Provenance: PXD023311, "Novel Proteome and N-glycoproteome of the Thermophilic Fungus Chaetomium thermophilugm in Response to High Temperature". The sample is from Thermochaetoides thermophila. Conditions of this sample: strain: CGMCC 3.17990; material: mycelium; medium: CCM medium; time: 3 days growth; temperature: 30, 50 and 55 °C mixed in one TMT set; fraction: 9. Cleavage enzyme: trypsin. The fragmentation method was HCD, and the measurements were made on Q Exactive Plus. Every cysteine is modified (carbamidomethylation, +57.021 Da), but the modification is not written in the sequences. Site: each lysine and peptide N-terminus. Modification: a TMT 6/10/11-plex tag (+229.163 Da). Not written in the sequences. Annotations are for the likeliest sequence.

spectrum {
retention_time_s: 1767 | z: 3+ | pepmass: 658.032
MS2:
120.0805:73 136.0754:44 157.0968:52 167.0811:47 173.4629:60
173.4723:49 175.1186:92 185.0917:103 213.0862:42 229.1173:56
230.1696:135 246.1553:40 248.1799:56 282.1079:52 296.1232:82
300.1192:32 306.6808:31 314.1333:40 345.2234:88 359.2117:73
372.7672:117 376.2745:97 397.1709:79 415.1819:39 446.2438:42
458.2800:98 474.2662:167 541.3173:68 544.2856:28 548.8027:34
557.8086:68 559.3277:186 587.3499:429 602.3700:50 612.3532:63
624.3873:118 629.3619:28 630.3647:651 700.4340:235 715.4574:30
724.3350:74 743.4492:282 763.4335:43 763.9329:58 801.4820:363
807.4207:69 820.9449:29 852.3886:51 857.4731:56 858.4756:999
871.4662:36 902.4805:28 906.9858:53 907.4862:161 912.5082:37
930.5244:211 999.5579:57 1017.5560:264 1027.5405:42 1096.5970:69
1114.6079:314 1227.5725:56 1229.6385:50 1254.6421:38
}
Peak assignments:
175.1186 → y1 +R
246.1553 → y2 +A
345.2234 → y3 +V
474.2662 → y4 +E
587.3499 → y5 +L
700.4340 → y6 +I
801.4820 → y7 +T
930.5244 → y8 +E
1017.5560 → y9 +S
1114.6079 → y10 +P
557.8086 → y10++
1229.6385 → y11 +D
359.2117 → b1 +E
458.2800 → b2 +V
559.3277 → b3 +T
630.3647 → b4 +A
743.4492 → b5 +I
858.4756 → b6 +D
912.5082 → y8-H2O
1096.5970 → y10-H2O
548.8027 → y10-H2O++
541.3173 → b3-H2O
612.3532 → b4-H2O
1254.6421 → b10-H2O
602.3700 → a4
715.4574 → a5
157.0968 → internal-PS-CO
167.0811 → internal-PS-H2O
185.0917 → internal-PS
213.0862 → internal-DP
229.1173 → internal-ID
282.1079 → internal-DPS-H2O
296.1232 → internal-PSE-H2O
300.1192 → internal-DPS
314.1333 → internal-PSE
415.1819 → internal-PSET
230.1696 → intact tag
Call: EVTAIDPSETILEVAR
Confidence: confident, 99%
Modifications: only the fixed ones
Formula: C83[13C]4H147N20[15N]O30
Bond coverage: 15 of 15
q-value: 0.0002
From protein: Ubiquinone biosynthesis O-methyltransferase, mitochondrial (COQ3, G0S8Y6)
Protein positions: 142-157
Protein's organism: Chaetomium thermophilum
Residues the ladder does not order: none